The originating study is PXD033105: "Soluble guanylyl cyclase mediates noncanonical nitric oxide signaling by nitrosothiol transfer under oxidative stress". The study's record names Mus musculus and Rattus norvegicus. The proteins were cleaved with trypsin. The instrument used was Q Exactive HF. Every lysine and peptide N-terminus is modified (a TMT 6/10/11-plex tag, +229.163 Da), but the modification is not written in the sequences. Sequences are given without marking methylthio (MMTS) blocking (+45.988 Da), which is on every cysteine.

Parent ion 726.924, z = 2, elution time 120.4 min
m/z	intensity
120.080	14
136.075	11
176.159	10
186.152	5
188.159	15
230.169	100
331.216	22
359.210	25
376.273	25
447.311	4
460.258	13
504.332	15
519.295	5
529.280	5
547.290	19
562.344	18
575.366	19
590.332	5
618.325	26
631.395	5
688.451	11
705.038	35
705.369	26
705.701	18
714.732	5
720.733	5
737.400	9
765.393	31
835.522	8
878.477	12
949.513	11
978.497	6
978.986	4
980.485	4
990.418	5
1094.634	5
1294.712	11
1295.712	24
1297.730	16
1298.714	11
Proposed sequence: ETSAFIAGAK [secure]
Chemical formula: C60[13C]8H111N13[15N]2O19
Calculated mass: 1451.8390 Da
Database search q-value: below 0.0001
Residues whose order the peaks leave open: none
Peak assignments: 376.273 y1 | 447.311 y2 | 504.332 y3 | 575.366 y4 | 688.451 y5 | 835.522 y6 | 1094.634 y9 | 359.210 b1 | 460.258 b2 | 547.290 b3 | 618.325 b4 | 765.393 b5 | 878.477 b6 | 949.513 b7 | 529.280 b3-18 | 331.216 a1 | 519.295 a3 | 590.332 a4 | 737.400 a5 | 120.080 imm. F | 230.169 whole tag